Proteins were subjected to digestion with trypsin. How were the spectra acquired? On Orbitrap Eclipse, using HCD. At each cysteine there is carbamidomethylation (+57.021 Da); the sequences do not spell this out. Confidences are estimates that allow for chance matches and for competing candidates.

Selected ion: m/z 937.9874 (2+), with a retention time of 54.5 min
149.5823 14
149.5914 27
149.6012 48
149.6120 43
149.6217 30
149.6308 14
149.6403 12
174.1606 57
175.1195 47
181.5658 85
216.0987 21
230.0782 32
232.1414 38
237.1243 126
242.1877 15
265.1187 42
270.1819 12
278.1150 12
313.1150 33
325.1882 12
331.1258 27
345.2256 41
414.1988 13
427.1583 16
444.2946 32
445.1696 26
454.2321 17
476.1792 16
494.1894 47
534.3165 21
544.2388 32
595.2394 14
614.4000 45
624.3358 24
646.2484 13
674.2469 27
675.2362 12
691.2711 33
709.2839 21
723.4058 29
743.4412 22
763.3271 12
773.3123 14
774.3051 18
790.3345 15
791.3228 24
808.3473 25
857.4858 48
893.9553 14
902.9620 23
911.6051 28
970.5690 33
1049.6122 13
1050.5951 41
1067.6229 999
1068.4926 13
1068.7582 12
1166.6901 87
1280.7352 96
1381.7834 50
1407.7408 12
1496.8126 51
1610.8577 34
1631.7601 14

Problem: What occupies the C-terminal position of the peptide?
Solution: Arginine, i.e. R.

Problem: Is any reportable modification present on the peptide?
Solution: Yes. Modification(s): acetylation on K12.

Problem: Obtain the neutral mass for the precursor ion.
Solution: The neutral mass is 1873.960 Da, from (m/z − 1.00728) × 2.

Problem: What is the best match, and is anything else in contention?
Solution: TYNDTNVPINEK[Acetyl]VLGR - high

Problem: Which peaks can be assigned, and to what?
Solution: y1 = 175.1195; y2 = 232.1414; y3 = 345.2256; y4 = 444.2946; y5 = 614.4000; y6 = 743.4412; y7 = 857.4858; y8 = 970.5690; y9 = 1067.6229; y9++ = 534.3165; y10 = 1166.6901; y11 = 1280.7352; y12 = 1381.7834; y13 = 1496.8126; y14 = 1610.8577; b2 = 265.1187; b4 = 494.1894; b5 = 595.2394; b6 = 709.2839; b7 = 808.3473; y9-H2O = 1049.6122; y9-NH3 = 1050.5951; b4-H2O = 476.1792; b6-H2O = 691.2711; b7-H2O = 790.3345; b7-NH3 = 791.3228; a2 = 237.1243; TN internal = 216.0987; ND internal = 230.0782; K[Acetyl]V-CO internal = 242.1877; K[Acetyl]V internal = 270.1819; YN internal = 278.1150; NDT-H2O internal = 313.1150; PIN internal = 325.1882; NDT internal = 331.1258; NEK[Acetyl] internal = 414.1988; NDTN internal = 445.1696; PINE internal = 454.2321; PINEK[Acetyl] internal = 624.3358; PINEK[Acetyl]V internal = 723.4058

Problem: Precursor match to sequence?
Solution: The calculated m/z is 937.9840, so the error is +3.7 ppm.